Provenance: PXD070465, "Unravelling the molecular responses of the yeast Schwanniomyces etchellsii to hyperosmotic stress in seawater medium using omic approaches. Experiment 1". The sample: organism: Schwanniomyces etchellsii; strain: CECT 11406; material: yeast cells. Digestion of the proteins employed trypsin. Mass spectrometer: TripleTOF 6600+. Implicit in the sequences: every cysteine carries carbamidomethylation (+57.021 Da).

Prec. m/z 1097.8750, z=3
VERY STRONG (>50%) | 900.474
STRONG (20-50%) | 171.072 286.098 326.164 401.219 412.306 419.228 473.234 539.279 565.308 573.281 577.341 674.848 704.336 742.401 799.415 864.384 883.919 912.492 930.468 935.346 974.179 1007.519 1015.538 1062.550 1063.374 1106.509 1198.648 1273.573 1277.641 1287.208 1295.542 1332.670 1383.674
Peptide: VVDPLGSMLESSWEVYATELANTEPGQLQK, 60%
Neutral mass: 3290.603 Da
Peak identities:
| m/z | ion |
|---|---|
| 900.47 | y8 |
| 1383.67 | b13-H2O |
| 799.42 | b8 |
| 912.49 | b9 |
| 1198.65 | y11 |